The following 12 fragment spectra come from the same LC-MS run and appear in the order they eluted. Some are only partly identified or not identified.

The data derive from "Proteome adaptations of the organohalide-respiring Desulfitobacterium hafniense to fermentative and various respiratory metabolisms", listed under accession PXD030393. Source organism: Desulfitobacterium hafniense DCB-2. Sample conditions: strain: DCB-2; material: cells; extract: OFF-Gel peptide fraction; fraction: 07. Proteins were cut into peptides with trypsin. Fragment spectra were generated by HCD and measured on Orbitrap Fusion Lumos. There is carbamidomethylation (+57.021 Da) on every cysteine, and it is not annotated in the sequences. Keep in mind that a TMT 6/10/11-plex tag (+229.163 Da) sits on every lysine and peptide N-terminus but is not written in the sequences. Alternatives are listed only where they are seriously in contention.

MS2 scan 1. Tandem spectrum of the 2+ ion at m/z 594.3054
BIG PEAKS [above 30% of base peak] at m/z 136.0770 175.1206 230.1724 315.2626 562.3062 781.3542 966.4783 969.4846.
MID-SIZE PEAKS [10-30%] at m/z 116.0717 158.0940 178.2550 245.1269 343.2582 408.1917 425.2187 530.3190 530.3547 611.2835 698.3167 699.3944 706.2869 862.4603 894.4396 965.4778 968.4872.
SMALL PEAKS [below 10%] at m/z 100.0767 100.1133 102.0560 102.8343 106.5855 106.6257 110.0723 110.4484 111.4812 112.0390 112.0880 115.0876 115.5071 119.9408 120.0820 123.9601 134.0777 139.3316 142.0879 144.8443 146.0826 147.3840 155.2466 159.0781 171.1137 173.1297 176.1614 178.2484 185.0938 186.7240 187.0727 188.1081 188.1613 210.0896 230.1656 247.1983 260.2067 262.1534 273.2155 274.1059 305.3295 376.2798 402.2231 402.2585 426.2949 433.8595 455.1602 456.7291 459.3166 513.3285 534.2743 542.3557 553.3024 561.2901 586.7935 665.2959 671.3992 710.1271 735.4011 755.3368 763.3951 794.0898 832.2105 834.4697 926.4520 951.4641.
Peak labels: 175.1206 is y1 +R, 262.1534 is y2 +S, 425.2187 is y3 +Y, 611.2835 is y5 +GE, 698.3167 is y6 +S, 343.2582 is b1 +I, 763.3951 is b5, 926.4520 is b6 +Y, 158.0940 is y1-NH3, 245.1269 is y2-NH3, 408.1917 is y3-NH3, 781.3542 is y7-CH4SO, 426.2949 is b2-CH4SO, 513.3285 is b3-CH4SO, 699.3944 is b5-CH4SO, 862.4603 is b6-CH4SO, 315.2626 is a1, 735.4011 is a5, 562.3062 is precursor-CH4SO^2, 274.1059 is internal SGE, 102.0560 is Imm-E, 112.0880 is Imm-R-NH3, 136.0770 is Imm-Y, 230.1724 is tag ion
Likeliest peptide: IM(+15.99)SGEYSR 99%
Modifications: oxidation on M2; Theoretical neutral mass: 1186.5855 Da

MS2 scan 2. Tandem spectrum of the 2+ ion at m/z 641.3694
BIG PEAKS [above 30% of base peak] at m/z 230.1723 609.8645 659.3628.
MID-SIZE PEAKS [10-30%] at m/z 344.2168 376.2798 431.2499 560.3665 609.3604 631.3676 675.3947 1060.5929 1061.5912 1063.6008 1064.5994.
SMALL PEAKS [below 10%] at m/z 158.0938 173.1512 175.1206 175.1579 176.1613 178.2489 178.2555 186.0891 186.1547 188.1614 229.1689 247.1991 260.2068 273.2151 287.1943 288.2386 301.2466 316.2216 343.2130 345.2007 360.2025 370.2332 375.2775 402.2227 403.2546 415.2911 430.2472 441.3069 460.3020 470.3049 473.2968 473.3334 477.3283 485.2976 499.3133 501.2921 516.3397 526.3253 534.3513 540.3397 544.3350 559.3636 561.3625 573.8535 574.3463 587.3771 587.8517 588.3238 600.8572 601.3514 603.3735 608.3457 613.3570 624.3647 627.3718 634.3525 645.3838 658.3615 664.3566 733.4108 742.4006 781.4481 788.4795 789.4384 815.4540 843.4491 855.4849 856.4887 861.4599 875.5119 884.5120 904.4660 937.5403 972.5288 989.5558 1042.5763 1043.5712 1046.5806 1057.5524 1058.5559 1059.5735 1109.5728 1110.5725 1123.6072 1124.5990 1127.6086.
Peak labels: 376.2798 is y1 +K, 781.4481 is y4 +YNQ, 937.5403 is y6 +GV, 345.2007 is b1 +D, 402.2227 is b2 +G, 501.2921 is b3 +V, 664.3566 is b4 +Y, 601.3514 is y3-NH3, 473.2968 is a3, 230.1723 is tag ion
Likeliest peptide: DGVYNQK 90%
Modifications: only the fixed ones; Theoretical neutral mass: 1280.7130 Da

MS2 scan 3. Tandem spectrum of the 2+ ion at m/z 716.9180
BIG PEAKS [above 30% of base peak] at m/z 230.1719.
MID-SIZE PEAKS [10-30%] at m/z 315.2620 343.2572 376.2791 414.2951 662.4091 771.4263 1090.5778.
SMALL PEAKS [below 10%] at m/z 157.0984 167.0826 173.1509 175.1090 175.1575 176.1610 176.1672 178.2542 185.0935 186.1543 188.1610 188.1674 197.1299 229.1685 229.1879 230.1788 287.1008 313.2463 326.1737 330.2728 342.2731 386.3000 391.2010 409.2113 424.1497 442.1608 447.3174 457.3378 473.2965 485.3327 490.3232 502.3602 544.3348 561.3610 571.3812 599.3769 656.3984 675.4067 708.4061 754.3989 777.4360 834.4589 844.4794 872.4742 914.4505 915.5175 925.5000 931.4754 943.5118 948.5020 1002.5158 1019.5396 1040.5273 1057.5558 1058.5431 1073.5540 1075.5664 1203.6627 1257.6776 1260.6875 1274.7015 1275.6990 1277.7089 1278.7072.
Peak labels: 376.2791 is y1 +K, 490.3232 is y2 +N, 561.3610 is y3 +A, 662.4091 is y4 +T, 777.4360 is y5 +D, 834.4589 is y6 +G, 948.5020 is y7 +N, 1019.5396 is y8 +A, 1090.5778 is y9 +A, 343.2572 is b1 +I, 414.2951 is b2 +A, 485.3327 is b3 +A, 599.3769 is b4 +N, 656.3984 is b5 +G, 771.4263 is b6 +D, 872.4742 is b7 +T, 943.5118 is b8 +A, 1057.5558 is b9 +N, 473.2965 is y2-NH3, 544.3348 is y3-NH3, 931.4754 is y7-NH3, 1002.5158 is y8-NH3, 1073.5540 is y9-NH3, 754.3989 is b6-NH3, 925.5000 is b8-H2O, 1040.5273 is b9-NH3, 315.2620 is a1, 386.3000 is a2, 457.3378 is a3, 571.3812 is a4, 844.4794 is a7, 915.5175 is a8, 708.4061 is precursor-NH3^2, 287.1008 is internal NGD, 230.1719 is tag ion
Likeliest peptide: IAANGDTANK 99%
Modifications: only the fixed ones; Theoretical neutral mass: 1431.8087 Da

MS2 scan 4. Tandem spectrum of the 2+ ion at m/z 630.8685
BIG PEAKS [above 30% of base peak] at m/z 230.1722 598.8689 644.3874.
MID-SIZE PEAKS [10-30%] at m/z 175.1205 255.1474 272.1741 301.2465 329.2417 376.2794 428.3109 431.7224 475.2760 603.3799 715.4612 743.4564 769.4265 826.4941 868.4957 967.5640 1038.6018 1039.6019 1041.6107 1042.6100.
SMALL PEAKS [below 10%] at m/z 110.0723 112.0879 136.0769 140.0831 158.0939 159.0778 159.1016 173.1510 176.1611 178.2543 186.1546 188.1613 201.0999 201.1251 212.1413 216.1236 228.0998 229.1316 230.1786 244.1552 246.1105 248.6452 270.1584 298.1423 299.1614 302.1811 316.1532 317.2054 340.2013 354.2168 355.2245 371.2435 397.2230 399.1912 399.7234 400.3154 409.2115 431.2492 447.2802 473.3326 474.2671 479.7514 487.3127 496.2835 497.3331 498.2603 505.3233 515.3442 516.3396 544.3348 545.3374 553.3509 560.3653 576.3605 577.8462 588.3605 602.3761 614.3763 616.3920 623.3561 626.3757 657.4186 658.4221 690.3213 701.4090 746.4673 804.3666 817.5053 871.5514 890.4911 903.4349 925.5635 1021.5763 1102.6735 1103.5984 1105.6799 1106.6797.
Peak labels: 175.1205 is y1 +R, 272.1741 is y2 +P, 371.2435 is y3 +V, 329.2417 is b1 +V, 428.3109 is b2 +V, 515.3442 is b3 +S, 644.3874 is b4 +E, 743.4564 is b5 +V, 890.4911 is b6 +M(+15.99), 158.0939 is y1-NH3, 255.1474 is y2-NH3, 354.2168 is y3-NH3, 553.3509 is y5-CH4SO, 769.4265 is y7-CH4SO, 868.4957 is y8-CH4SO, 497.3331 is b3-H2O, 626.3757 is b4-H2O, 826.4941 is b6-CH4SO, 925.5635 is b7-CH4SO, 301.2465 is a1, 400.3154 is a2, 616.3920 is a4, 715.4612 is a5, 598.8689 is precursor-CH4SO^2, 298.1423 is internal VSE-H2O, 316.1532 is internal VSE, 112.0879 is Imm-R-NH3, 230.1722 is tag ion
Likeliest peptide: VVSEVM(+15.99)VPR 99%
Modifications: oxidation on M6; Theoretical neutral mass: 1259.7110 Da

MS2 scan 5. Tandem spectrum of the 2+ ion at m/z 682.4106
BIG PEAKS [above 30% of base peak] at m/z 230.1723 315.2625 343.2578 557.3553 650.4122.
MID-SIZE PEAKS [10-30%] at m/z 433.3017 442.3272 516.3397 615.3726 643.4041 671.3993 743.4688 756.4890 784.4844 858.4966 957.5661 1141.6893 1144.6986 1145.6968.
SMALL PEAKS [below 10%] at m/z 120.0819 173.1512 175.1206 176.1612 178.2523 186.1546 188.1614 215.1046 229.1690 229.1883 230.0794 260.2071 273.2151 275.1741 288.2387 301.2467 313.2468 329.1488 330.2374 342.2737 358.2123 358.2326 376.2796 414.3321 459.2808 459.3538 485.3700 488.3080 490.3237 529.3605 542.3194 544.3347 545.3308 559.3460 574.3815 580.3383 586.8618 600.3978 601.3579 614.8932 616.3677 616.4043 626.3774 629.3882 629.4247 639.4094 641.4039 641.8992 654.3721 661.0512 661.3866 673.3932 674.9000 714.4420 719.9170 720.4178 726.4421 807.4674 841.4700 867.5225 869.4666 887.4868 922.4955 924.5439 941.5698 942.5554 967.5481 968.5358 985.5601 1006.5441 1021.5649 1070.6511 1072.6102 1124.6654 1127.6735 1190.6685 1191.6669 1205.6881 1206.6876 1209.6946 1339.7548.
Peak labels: 376.2796 is y1 +K, 433.3017 is y2 +G, 580.3383 is y3 +M(+15.99), 807.4674 is y5 +NL, 922.4955 is y6 +D, 1021.5649 is y7 +V, 343.2578 is b1 +I, 442.3272 is b2 +V, 557.3553 is b3 +D, 671.3993 is b4 +N, 784.4844 is b5 +L, 516.3397 is y3-CH4SO, 629.4247 is y4-CH4SO, 743.4688 is y5-CH4SO, 858.4966 is y6-CH4SO, 957.5661 is y7-CH4SO, 654.3721 is b4-NH3, 867.5225 is b6-CH4SO, 924.5439 is b7-CH4SO, 315.2625 is a1, 414.3321 is a2, 529.3605 is a3, 643.4041 is a4, 756.4890 is a5, 650.4122 is precursor-CH4SO^2, 329.1488 is internal VDN, 230.1723 is tag ion
Likeliest peptide: IVDNLM(+15.99)GK 99%
Modifications: oxidation on M6; Theoretical neutral mass: 1362.7947 Da

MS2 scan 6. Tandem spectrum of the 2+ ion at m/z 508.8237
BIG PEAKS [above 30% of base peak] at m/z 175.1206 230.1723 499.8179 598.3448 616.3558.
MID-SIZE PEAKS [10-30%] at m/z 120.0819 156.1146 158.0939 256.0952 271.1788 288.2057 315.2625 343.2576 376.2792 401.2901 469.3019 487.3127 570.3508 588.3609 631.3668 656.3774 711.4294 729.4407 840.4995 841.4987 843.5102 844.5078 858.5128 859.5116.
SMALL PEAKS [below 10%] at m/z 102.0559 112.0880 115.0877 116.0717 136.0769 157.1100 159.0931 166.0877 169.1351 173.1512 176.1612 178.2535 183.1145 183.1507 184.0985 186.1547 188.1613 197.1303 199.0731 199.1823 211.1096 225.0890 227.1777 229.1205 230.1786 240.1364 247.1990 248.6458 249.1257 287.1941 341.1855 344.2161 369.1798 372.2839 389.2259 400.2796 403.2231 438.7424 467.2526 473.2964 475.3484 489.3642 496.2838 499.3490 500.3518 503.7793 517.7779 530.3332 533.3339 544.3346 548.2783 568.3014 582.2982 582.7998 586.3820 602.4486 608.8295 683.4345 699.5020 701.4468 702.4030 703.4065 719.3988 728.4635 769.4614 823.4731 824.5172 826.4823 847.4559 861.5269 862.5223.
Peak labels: 175.1206 is y1 +R, 288.2057 is y2 +I, 401.2901 is y3 +I, 530.3332 is y4 +E, 343.2576 is b1 +I, 400.2796 is b2 +G, 487.3127 is b3 +S, 616.3558 is b4 +E, 729.4407 is b5 +I, 157.1100 is y1-H2O, 158.0939 is y1-NH3, 271.1788 is y2-NH3, 656.3774 is y6-H2O, 469.3019 is b3-H2O, 598.3448 is b4-H2O, 711.4294 is b5-H2O, 824.5172 is b6-H2O, 315.2625 is a1, 372.2839 is a2, 588.3609 is a4, 701.4468 is a5, 499.8179 is precursor-H2O^2, 199.1823 is internal II-CO, 227.1777 is internal II, 102.0559 is Imm-E, 112.0880 is Imm-R-NH3, 230.1723 is tag ion
Likeliest peptide: IGSEIIR 99%
Modifications: only the fixed ones; Theoretical neutral mass: 1015.6229 Da

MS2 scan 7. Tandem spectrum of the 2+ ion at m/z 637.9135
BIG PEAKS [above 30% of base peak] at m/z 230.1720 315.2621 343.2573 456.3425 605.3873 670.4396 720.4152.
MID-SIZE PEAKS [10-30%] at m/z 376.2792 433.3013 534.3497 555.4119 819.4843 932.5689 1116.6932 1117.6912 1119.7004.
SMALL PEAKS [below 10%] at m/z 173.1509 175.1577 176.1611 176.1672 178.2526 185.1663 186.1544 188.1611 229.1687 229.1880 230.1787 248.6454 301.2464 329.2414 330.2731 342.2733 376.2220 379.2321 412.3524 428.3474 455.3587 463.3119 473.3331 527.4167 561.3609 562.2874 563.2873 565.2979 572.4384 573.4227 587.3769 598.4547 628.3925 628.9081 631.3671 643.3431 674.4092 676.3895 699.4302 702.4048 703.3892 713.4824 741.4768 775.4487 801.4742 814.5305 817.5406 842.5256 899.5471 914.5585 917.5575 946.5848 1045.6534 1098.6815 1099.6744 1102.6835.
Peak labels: 376.2792 is y1 +K, 463.3119 is y2 +S, 817.5406 is y6, 946.5848 is y7 +E, 329.2414 is b1 +V, 628.3925 is b4 +EGL, 699.4302 is b5 +A, 899.5471 is b7 +IS, 301.2464 is a1, 628.9081 is precursor-H2O^2, 230.1720 is tag ion
Likeliest peptide: VEGLAISK 80%; else anything else 20%

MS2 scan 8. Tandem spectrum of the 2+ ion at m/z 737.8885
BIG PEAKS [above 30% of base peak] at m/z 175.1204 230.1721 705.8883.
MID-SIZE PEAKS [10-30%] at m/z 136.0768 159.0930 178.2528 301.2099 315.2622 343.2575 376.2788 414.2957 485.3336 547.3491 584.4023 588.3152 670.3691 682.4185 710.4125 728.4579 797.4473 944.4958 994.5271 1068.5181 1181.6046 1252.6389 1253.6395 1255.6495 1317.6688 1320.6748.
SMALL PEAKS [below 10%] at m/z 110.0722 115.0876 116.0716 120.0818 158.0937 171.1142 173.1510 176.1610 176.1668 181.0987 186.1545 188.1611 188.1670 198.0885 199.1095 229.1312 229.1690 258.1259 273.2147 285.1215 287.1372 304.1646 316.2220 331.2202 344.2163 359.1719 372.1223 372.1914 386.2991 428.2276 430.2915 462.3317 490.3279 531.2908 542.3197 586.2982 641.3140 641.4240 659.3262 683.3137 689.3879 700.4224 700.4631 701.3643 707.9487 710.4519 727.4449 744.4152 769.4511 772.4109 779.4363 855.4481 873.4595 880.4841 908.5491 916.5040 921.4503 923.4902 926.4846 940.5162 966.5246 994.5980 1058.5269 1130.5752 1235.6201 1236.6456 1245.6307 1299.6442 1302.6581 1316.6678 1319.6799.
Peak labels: 175.1204 is y1 +R, 304.1646 is y2 +E, 531.2908 is y4 +NI, 343.2575 is b1 +I, 490.3279 is b2 +F, 547.3491 is b3 +G, 710.4125 is b4 +Y, 797.4473 is b5 +S, 1058.5269 is b7 +M(+15.99)N, 158.0937 is y1-NH3, 287.1372 is y2-NH3, 701.3643 is y6-CH4SO, 921.4503 is y8-CH4SO, 1068.5181 is y9-CH4SO, 779.4363 is b5-H2O, 880.4841 is b6-CH4SO, 994.5271 is b7-CH4SO, 315.2622 is a1, 462.3317 is a2, 682.4185 is a4, 769.4511 is a5, 705.8883 is precursor-CH4SO^2, 120.0818 is Imm-F, 136.0768 is Imm-Y, 230.1721 is tag ion
Likeliest peptide: IFGYSM(+15.99)NIER 99%
Modifications: oxidation on M6; Theoretical neutral mass: 1473.7489 Da

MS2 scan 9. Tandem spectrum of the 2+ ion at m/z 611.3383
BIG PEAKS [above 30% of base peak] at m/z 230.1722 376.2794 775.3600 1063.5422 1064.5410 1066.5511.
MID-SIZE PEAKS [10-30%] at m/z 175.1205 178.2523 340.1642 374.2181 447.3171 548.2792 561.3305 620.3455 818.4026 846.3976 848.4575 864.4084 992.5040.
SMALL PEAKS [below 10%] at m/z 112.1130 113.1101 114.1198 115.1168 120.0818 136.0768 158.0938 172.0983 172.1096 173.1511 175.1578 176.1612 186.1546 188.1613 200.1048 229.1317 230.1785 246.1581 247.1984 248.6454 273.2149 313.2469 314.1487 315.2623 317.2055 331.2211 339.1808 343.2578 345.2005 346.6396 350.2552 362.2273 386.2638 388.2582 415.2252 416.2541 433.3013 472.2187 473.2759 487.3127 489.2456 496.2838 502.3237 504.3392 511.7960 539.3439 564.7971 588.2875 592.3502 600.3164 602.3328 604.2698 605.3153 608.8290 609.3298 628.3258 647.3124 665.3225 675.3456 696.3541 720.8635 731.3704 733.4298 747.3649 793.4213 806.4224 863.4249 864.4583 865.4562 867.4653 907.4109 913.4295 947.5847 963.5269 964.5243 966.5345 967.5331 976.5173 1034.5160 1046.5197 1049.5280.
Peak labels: 175.1205 is y1 +R, 246.1581 is y2 +A, 374.2181 is y3 +Q, 489.2456 is y4 +D, 602.3328 is y5 +I, 806.4224 is y7 +GF, 416.2541 is b1 +W, 473.2759 is b2 +G, 620.3455 is b3 +F, 733.4298 is b4 +I, 848.4575 is b5 +D, 976.5173 is b6 +Q, 158.0938 is y1-NH3, 229.1317 is y2-NH3, 472.2187 is y4-NH3, 388.2582 is a1, 592.3502 is a3, 120.0818 is Imm-F, 230.1722 is tag ion
Likeliest peptide: WGFIDQAR 90%
Modifications: only the fixed ones; Theoretical neutral mass: 1220.6505 Da

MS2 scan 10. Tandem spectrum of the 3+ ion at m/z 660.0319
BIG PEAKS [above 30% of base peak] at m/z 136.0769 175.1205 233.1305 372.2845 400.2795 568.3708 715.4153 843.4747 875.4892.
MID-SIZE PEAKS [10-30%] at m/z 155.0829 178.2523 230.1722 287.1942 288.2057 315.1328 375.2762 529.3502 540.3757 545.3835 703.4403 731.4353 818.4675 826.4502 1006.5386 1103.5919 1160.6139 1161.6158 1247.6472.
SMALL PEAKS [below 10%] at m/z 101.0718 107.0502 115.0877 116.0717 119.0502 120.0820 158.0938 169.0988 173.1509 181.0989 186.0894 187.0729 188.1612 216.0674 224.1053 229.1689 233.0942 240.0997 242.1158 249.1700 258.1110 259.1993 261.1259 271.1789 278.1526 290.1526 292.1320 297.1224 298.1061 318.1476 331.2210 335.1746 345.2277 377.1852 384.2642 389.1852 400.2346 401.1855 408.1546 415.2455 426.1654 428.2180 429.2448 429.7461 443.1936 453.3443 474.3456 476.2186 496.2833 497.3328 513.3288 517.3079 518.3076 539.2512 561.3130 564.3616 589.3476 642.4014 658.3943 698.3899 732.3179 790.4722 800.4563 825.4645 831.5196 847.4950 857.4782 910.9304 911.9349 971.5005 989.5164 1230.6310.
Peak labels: 175.1205 is y1 +R, 288.2057 is y2 +L, 529.3502 is y4 +QL, 658.3943 is y5 +E, 715.4153 is y6 +G, 843.4747 is y7 +Q, 1006.5386 is y8 +Y, 1103.5919 is y9 +P, 1160.6139 is y10 +G, 1247.6472 is y11 +S, 287.1942 is b1 +G, 400.2795 is b2 +I, 497.3328 is b3 +P, 568.3708 is b4 +A, 731.4353 is b5 +Y, 818.4675 is b6 +S, 875.4892 is b7 +G, 158.0938 is y1-NH3, 271.1789 is y2-NH3, 384.2642 is y3-NH3, 698.3899 is y6-NH3, 825.4645 is y7-H2O, 826.4502 is y7-NH3, 989.5164 is y8-NH3, 1230.6310 is y11-NH3, 800.4563 is b6-H2O, 857.4782 is b7-H2O, 259.1993 is a1, 372.2845 is a2, 540.3757 is a4, 703.4403 is a5, 790.4722 is a6, 847.4950 is a7, 155.0829 is internal GP, 169.0988 is internal PA, 186.0894 is internal QG, 187.0729 is internal GE, 224.1053 is internal SGP-H2O, 233.1305 is internal PY-CO, 240.0997 is internal EQ-H2O, 242.1158 is internal SGP, 258.1110 is internal EQ, 261.1259 is internal PY, 292.1320 is internal YQ, 297.1224 is internal QGE-H2O, 315.1328 is internal QGE, 318.1476 is internal GPY, 389.1852 is internal PYQ, 428.2180 is internal GEQL, 443.1936 is internal QGEQ, 476.2186 is internal PAYSG, 101.0718 is Imm-Q, 136.0769 is Imm-Y, 230.1722 is tag ion, 1161.6158 is y10+i
Likeliest peptide: GIPAYSGPYQGEQLLR 99%
Modifications: only the fixed ones; Theoretical neutral mass: 1977.0523 Da

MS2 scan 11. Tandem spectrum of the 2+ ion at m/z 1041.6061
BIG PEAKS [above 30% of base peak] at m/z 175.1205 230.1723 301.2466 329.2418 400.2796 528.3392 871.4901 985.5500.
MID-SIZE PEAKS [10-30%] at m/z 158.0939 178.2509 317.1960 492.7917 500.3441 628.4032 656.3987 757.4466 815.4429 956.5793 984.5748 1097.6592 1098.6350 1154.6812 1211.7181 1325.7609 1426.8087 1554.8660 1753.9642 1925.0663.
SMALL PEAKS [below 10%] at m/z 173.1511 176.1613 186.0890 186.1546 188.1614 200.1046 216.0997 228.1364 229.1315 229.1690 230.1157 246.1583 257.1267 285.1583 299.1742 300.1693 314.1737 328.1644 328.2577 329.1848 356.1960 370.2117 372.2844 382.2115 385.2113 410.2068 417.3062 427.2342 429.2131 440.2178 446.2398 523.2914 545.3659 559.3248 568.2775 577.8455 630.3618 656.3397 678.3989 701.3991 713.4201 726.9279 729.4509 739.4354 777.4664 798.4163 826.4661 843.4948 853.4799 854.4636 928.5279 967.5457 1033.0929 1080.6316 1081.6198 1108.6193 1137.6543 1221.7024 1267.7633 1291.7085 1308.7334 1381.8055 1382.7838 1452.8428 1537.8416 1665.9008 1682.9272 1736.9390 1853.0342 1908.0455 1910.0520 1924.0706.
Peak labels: 175.1205 is y1 +R, 246.1583 is y2 +A, 317.1960 is y3 +A, 446.2398 is y4 +E, 559.3248 is y5 +I, 630.3618 is y6 +A, 701.3991 is y7 +A, 815.4429 is y8 +N, 928.5279 is y9 +L, 985.5500 is y10 +G, 1098.6350 is y11 +L, 1211.7181 is y12 +L, 1325.7609 is y13 +N, 1426.8087 is y14 +T, 1554.8660 is y15 +Q, 1682.9272 is y16 +Q, 1753.9642 is y17 +A, 329.2418 is b1 +V, 400.2796 is b2 +A, 528.3392 is b3 +Q, 656.3987 is b4 +Q, 757.4466 is b5 +T, 871.4901 is b6 +N, 984.5748 is b7 +L, 1097.6592 is b8 +L, 1154.6812 is b9 +G, 1267.7633 is b10 +L, 1381.8055 is b11 +N, 1452.8428 is b12 +A, 158.0939 is y1-NH3, 229.1315 is y2-NH3, 300.1693 is y3-NH3, 429.2131 is y4-NH3, 798.4163 is y8-NH3, 1081.6198 is y11-NH3, 1308.7334 is y13-NH3, 1537.8416 is y15-NH3, 1665.9008 is y16-NH3, 1736.9390 is y17-NH3, 739.4354 is b5-H2O, 853.4799 is b6-H2O, 854.4636 is b6-NH3, 967.5457 is b7-NH3, 1080.6316 is b8-NH3, 1137.6543 is b9-NH3, 301.2466 is a1, 372.2844 is a2, 500.3441 is a3, 628.4032 is a4, 729.4509 is a5, 843.4948 is a6, 956.5793 is a7, 1033.0929 is precursor-NH3^2, 186.0890 is internal NA, 200.1046 is internal AQ, 216.0997 is internal TN, 228.1364 is internal NL, 230.1157 is internal QT, 257.1267 is internal QQ, 285.1583 is internal GLN, 299.1742 is internal LNA, 314.1737 is internal AIE, 328.1644 is internal AQQ, 329.1848 is internal TNL, 356.1960 is internal GLNA, 370.2117 is internal LNAA, 385.2113 is internal AAIE, 230.1723 is tag ion
Likeliest peptide: VAQQTNLLGLNAAIEAAR 99%
Modifications: only the fixed ones; Theoretical neutral mass: 2081.1796 Da

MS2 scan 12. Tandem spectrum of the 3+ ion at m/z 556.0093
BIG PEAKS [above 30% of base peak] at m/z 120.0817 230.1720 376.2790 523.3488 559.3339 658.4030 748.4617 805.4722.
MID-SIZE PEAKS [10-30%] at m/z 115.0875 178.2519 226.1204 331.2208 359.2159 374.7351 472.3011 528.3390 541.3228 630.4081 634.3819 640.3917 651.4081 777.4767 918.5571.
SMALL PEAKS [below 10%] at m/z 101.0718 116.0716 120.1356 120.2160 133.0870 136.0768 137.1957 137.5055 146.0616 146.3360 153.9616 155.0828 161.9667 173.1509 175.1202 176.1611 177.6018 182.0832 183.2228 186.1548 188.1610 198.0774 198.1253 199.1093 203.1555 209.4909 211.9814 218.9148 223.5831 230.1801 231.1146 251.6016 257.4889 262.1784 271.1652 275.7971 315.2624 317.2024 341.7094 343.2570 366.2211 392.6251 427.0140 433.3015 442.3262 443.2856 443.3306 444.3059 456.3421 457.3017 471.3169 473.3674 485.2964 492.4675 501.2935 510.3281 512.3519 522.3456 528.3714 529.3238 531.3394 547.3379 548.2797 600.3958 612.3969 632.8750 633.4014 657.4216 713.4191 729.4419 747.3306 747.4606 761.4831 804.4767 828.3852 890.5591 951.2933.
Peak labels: 376.2790 is y1 +K, 523.3488 is y2 +F, 262.1784 is y2^2, 651.4081 is y3 +Q, 748.4617 is y4 +P, 374.7351 is y4^2, 359.2159 is b1 +E, 472.3011 is b2 +L, 559.3339 is b3 +S, 658.4030 is b4 +V, 805.4722 is b5 +F, 918.5571 is b6 +L, 633.4014 is y3-H2O, 634.3819 is y3-NH3, 366.2211 is y4-NH3^2, 541.3228 is b3-H2O, 640.3917 is b4-H2O, 331.2208 is a1, 444.3059 is a2, 531.3394 is a3, 630.4081 is a4, 777.4767 is a5, 890.5591 is a6, 198.1253 is internal PQ-CO, 226.1204 is internal PQ, 101.0718 is Imm-Q, 120.0817 is Imm-F, 230.1720 is tag ion
Likeliest peptide: ELSVFLPQFK 99%
Modifications: only the fixed ones; Theoretical neutral mass: 1664.9907 Da